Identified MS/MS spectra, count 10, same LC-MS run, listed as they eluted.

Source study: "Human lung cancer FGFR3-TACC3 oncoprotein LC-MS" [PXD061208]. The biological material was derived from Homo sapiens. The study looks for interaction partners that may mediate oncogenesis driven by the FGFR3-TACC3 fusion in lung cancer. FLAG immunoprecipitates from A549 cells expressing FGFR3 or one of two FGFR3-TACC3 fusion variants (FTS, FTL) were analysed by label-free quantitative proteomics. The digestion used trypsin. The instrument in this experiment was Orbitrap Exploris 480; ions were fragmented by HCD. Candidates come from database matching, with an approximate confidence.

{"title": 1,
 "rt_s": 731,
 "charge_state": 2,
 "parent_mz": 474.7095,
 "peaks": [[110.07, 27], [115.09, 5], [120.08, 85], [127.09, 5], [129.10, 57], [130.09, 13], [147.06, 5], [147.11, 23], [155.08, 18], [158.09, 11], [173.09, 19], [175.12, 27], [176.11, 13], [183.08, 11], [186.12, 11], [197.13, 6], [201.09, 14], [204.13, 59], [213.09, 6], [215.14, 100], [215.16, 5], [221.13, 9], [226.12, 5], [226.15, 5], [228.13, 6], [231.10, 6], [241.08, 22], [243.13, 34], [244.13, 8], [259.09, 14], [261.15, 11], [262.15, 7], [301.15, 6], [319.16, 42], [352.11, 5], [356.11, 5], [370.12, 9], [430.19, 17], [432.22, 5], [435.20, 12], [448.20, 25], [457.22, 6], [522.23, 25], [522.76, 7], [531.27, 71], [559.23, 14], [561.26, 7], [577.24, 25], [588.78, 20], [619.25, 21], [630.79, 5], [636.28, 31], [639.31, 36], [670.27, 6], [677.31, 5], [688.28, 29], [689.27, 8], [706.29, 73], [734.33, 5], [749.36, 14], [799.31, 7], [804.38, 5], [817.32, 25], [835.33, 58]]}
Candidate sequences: {"LEEEEDGK": 0.99}
Explained peaks: {"a2": 215.14, "y6": 706.29, "y2": 204.13, "y7": 835.33, "y1-H2O": 129.10, "y3": 319.16, "b2": 243.13, "y6-H2O": 688.28, "y5": 577.24, "y7-H2O": 817.32, "y4": 448.20, "y1": 147.11, "int. EE-H2O": 241.08, "y4-H2O": 430.19, "y5-H2O": 559.23, "int. EE": 259.09, "y1-NH3": 130.09, "y2-H2O": 186.12, "int. EE-CO": 231.10, "y3-H2O": 301.15}

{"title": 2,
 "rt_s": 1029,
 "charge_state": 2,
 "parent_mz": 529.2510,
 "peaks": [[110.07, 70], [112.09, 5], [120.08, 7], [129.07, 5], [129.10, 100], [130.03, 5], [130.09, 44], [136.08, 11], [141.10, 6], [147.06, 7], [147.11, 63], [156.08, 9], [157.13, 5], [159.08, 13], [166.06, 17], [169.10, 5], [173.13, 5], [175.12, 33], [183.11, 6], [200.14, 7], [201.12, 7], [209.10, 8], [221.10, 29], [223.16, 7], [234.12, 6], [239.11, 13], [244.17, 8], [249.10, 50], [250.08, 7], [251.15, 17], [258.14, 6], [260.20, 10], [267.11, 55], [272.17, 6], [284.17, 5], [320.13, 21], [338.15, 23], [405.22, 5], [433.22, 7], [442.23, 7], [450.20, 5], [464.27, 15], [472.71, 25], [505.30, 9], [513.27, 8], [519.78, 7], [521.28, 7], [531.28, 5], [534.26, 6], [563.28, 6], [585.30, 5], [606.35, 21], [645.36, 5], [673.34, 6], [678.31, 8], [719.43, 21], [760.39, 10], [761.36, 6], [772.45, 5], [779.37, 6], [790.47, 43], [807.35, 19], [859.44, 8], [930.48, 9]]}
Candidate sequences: {"LHEDLC[+71.0371]EK": 0.90}
Explained peaks: {"y1-H2O": 129.10, "imm H": 110.07, "y1": 147.11, "y1-NH3": 130.09, "y7++": 472.71, "y6": 807.35, "b2": 251.15, "y5": 678.31, "a2": 223.16, "y2-H2O": 258.14, "y4": 563.28, "y3": 450.20}
Probably co-isolated: EHALTSGTIK, 2+, precursor 528.79. Ions: y2 260.20, b2 267.11, b3 338.15, y6 606.35, y7 719.43, y8 790.47

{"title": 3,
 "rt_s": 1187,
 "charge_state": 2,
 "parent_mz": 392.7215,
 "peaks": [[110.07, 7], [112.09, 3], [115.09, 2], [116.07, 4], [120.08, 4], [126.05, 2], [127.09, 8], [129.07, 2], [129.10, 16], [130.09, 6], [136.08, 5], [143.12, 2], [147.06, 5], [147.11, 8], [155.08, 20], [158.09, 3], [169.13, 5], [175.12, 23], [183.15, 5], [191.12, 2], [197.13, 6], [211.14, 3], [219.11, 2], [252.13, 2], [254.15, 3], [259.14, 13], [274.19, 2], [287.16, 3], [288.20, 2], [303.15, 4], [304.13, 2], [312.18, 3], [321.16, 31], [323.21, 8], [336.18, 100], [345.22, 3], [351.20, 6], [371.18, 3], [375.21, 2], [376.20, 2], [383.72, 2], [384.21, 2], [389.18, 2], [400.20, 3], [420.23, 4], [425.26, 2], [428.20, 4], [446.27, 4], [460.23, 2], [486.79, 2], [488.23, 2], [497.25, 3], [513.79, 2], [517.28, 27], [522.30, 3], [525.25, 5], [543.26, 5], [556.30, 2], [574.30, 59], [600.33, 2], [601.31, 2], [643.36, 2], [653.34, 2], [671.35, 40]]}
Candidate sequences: {"IPGPVC[+71.0371]K": 0.90}
Explained peaks: {"y6++": 336.18, "y5": 574.30, "y6": 671.35, "y2": 321.16, "y4": 517.28, "int. PG": 155.08, "y1-H2O": 129.10, "y4++": 259.14, "int. PG-CO": 127.09, "y1": 147.11, "int. PV": 197.13, "int. PGPV": 351.20, "y1-NH3": 130.09, "a2": 183.15, "int. PGPVC[+71.0371]": 525.25, "int. PV-CO": 169.13, "b5-H2O": 446.27, "int. GPVC[+71.0371]": 428.20, "y3": 420.23, "y2-H2O": 303.15, "b2": 211.14, "int. GPV": 254.15, "int. PVC[+71.0371]": 371.18, "y2-NH3": 304.13, "int. PGP": 252.13}

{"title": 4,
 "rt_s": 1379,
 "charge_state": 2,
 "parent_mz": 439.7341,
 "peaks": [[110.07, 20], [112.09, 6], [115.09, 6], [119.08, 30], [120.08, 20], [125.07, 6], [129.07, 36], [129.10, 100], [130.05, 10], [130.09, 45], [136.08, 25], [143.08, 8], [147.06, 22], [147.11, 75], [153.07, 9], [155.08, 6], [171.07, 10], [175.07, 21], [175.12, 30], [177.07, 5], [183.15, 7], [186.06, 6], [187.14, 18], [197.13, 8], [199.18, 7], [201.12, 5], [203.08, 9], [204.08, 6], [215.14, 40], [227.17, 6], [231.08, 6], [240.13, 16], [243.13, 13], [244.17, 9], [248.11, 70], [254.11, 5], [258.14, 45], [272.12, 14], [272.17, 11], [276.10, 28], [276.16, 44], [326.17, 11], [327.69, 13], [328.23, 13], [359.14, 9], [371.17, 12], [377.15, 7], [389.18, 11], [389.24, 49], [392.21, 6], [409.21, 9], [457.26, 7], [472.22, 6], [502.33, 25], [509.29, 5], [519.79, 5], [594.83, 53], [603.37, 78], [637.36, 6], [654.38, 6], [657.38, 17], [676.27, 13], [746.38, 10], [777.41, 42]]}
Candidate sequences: {"TC[+71.0371]TLLEK": 0.90}
Explained peaks: {"y1-H2O": 129.10, "y5": 603.37, "y1": 147.11, "a2": 248.11, "y3": 389.24, "y1-NH3": 130.09, "y2-H2O": 258.14, "y2": 276.16, "y6": 777.41, "int. TL": 215.14, "b2": 276.10, "int. TL-CO": 187.14, "int. LE": 243.13, "int. C[+71.0371]TL-H2O": 371.17, "int. C[+71.0371]TL": 389.18, "b3-H2O": 359.14, "int. TL-H2O": 197.13, "int. TLLE": 457.26, "b3": 377.15, "int. LL-CO": 199.18, "b4-H2O": 472.22, "int. LL": 227.17}

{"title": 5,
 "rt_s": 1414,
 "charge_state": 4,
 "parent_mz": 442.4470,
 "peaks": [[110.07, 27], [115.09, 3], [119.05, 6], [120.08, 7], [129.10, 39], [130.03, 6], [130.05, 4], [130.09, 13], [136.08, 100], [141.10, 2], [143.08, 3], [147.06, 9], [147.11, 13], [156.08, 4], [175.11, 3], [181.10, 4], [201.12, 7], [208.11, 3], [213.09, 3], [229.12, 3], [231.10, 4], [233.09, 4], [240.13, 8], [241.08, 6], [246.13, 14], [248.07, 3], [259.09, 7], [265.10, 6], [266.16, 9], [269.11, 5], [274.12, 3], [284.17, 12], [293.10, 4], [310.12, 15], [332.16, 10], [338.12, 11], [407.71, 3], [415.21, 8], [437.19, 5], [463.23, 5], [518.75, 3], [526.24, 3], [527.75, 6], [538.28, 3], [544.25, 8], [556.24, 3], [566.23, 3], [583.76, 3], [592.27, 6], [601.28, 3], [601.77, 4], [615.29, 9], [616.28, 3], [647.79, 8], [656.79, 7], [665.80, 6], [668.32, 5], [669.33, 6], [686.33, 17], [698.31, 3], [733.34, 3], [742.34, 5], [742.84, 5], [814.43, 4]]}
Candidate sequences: {"YC[+71.0371]VEEEEKAAEMHK": 0.90}
Explained peaks: {"imm Y": 136.08, "y1-H2O": 129.10, "imm H": 110.07, "y6": 686.33, "a2": 310.12, "int. C[+71.0371]V-CO": 246.13, "y1-NH3": 130.09, "y1": 147.11, "y2": 284.17, "b2": 338.12, "y5": 615.29, "y2-H2O": 266.16, "y4": 544.25, "y3": 415.21, "int. EE": 259.09, "y11-H2O++": 656.79, "y11++": 665.80, "y10-H2O++": 592.27, "int. EE-H2O": 241.08, "y9-H2O++": 527.75, "int. MH": 269.11, "y8-H2O++": 463.23, "b3": 437.19, "y6-H2O": 668.32, "y7": 814.43, "int. EE-CO": 231.10, "y10++": 601.28, "y4-H2O": 526.24, "int. C[+71.0371]V": 274.12, "y7++": 407.71, "y3++": 208.11, "int. AA-CO": 115.09, "b4": 566.23, "int. AA": 143.08}

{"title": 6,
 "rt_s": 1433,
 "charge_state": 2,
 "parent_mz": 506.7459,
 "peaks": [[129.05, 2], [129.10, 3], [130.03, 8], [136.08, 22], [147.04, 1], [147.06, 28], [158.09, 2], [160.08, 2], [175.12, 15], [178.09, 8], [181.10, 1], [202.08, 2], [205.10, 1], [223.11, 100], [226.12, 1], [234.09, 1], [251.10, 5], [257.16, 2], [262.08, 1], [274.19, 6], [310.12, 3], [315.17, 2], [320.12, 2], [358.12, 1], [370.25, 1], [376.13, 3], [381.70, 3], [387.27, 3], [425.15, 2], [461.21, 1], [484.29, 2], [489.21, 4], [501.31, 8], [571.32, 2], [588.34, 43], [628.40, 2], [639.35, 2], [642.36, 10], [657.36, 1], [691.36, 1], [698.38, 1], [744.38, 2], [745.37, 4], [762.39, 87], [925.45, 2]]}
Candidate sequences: {"SYC[+71.0371]SNLVR": 0.90}
Explained peaks: {"a2": 223.11, "y6": 762.39, "y5": 588.34, "imm Y": 136.08, "y1": 175.12, "y4": 501.31, "y2": 274.19, "b2": 251.10, "y6-NH3": 745.37, "int. C[+71.0371]SNL": 489.21, "int. C[+71.0371]SN": 376.13, "y3": 387.27, "y6++": 381.70, "y2-NH3": 257.16, "y6-H2O": 744.38, "int. SNL": 315.17, "int. SN": 202.08, "y7": 925.45, "y5-NH3": 571.32, "y4-NH3": 484.29, "b3": 425.15, "y1-NH3": 158.09, "int. C[+71.0371]S": 262.08, "int. C[+71.0371]SN-H2O": 358.12, "y3-NH3": 370.25, "int. C[+71.0371]S-CO": 234.09}

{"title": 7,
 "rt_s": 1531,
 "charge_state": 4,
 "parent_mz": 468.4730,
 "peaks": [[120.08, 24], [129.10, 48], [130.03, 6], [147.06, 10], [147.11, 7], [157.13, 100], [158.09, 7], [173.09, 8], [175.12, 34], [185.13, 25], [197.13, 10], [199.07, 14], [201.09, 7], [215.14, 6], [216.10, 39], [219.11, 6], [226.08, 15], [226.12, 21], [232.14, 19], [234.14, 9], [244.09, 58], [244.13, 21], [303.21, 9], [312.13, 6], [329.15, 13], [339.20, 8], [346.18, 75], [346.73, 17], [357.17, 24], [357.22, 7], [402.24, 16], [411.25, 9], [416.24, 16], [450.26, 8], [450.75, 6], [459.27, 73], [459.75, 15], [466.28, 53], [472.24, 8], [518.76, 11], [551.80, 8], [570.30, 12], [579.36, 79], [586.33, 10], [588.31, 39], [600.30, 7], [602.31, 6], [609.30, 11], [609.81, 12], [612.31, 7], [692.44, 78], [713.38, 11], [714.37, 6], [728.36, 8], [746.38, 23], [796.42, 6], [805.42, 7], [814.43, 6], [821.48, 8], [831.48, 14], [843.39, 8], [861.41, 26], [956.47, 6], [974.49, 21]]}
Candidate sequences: {"FAEAEC[+71.0371]LAESHQHLSK": 0.90}
Explained peaks: {"y9+++": 346.18, "y4-H2O": 466.28, "y1-H2O": 129.10, "imm F": 120.08, "y9++": 518.76, "y2": 234.14, "y1": 147.11, "b2": 219.11}
Probably co-isolated: ALDKLDGTEINGR, 3+, precursor 467.91. Ions: y1 175.12, b2 185.13, y2 232.14, y4 459.27, y5 588.31, b7 713.38, y7 746.38, b8 814.43, y8 861.41, y9 974.49

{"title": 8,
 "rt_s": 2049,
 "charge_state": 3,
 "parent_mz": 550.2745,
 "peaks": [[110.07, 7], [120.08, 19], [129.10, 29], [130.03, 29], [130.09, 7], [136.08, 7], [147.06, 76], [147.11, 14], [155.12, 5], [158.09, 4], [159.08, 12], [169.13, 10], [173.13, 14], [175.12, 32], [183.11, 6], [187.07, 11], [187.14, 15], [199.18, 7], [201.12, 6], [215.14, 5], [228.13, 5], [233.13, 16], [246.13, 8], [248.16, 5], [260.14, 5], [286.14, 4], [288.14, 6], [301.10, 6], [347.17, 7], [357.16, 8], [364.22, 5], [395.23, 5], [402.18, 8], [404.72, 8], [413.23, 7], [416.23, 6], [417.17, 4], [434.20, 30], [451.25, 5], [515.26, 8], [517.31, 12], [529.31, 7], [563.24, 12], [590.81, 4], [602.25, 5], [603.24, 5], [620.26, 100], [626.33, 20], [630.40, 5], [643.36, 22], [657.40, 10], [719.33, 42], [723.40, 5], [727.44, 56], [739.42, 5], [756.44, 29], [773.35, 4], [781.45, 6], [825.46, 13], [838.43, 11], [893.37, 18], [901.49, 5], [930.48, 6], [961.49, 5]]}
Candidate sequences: {"KLC[+71.0371]LNIC[+71.0371]VGESGDR": 0.90}
Explained peaks: {"y6": 620.26, "y7": 719.33, "y1": 175.12, "y4": 434.20, "b6": 756.44, "b5": 643.36, "b5-NH3": 626.33, "y8": 893.37, "y5": 563.24, "int. GE-CO": 159.08, "int. GE": 187.07, "int. C[+71.0371]LN": 402.18, "int. LC[+71.0371]LN": 515.26, "y3": 347.17, "b4": 529.31, "b3": 416.23, "int. LC[+71.0371]": 288.14, "b7": 930.48, "int. LN": 228.13, "b6-NH3": 739.42, "y6-H2O": 602.25, "y6-NH3": 603.24, "int. LC[+71.0371]-CO": 260.14, "y4-NH3": 417.17, "y1-NH3": 158.09, "int. VGE": 286.14}

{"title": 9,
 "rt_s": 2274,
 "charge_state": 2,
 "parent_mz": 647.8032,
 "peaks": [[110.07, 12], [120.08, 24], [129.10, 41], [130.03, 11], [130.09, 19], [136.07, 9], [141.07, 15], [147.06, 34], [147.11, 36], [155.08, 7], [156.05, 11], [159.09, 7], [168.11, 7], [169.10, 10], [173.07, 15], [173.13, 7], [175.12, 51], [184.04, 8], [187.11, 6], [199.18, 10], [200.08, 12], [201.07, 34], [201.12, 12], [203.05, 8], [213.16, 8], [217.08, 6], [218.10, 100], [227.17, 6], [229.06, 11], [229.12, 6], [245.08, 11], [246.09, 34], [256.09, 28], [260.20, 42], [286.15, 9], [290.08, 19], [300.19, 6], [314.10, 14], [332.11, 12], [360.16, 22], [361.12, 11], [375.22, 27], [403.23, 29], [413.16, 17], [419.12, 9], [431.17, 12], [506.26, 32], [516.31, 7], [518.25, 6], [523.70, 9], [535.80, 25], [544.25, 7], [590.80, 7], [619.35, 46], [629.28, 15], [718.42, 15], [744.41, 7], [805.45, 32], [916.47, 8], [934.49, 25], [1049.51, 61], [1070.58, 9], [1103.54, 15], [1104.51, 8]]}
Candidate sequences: {"AC[+71.0371]DESVLMDLK": 0.90}
Explained peaks: {"a2": 218.10, "y9": 1049.51, "y5": 619.35, "y2": 260.20, "y1-H2O": 129.10, "y1": 147.11, "b2": 246.09, "y7": 805.45, "y4": 506.26, "y7++": 403.23, "y3": 375.22, "y8": 934.49, "int. LMD": 360.16, "int. C[+71.0371]D": 290.08, "y1-NH3": 130.09, "y6": 718.42, "int. DES-H2O": 314.10, "int. DES": 332.11, "int. DESV": 431.17, "int. DL-CO": 201.12, "b3": 361.12, "int. DE": 245.08, "int. SV-H2O": 169.10, "int. C[+71.0371]DE": 419.12, "int. VL": 213.16, "y8-H2O": 916.47, "int. SVL": 300.19, "int. SV": 187.11, "int. DL": 229.12, "int. ES": 217.08}

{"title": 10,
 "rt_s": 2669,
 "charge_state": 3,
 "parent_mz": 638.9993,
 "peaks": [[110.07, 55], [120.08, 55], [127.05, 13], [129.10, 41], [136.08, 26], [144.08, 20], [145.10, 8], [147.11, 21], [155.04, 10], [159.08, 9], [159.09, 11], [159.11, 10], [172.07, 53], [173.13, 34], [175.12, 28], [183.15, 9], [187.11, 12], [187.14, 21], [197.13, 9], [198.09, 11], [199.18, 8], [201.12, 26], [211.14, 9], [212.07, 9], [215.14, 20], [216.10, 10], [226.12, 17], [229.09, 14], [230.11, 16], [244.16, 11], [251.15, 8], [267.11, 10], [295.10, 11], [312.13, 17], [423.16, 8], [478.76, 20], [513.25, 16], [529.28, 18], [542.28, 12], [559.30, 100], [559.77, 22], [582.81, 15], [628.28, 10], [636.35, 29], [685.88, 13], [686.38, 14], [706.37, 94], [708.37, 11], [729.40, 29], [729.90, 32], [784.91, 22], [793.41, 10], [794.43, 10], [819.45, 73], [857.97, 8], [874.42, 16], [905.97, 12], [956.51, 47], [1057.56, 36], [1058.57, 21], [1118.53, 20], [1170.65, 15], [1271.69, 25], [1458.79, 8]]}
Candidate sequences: {"NGGTQSVTLTHLFPLC[+71.0371]R": 0.90}
Explained peaks: {"y4": 559.30, "y5": 706.37, "y6": 819.45, "imm H": 110.07, "imm F": 120.08, "b2": 172.07, "y7": 956.51, "y8": 1057.56, "int. VT-CO": 173.13, "y12++ 13C": 729.90, "y10++": 636.35, "y12++": 729.40, "y1": 175.12, "int. VT": 201.12, "y10": 1271.69, "y13-NH3++": 784.91, "int. TL-CO": 187.14, "y7++": 478.76, "int. TL": 215.14, "a2": 144.08, "y8++": 529.28, "b4-H2O": 312.13, "int. TQ": 230.11, "y9": 1170.65, "b3": 229.09, "y11++ 13C": 686.38, "y11++": 685.88, "int. SV": 187.11, "y4-NH3": 542.28, "int. QS-H2O": 198.09, "int. QS": 216.10, "b2-NH3": 155.04, "int. SV-CO": 159.11, "int. PL-CO": 183.15, "int. TL-H2O": 197.13, "b3-NH3": 212.07, "int. GT": 159.08, "int. PL": 211.14, "int. HL": 251.15}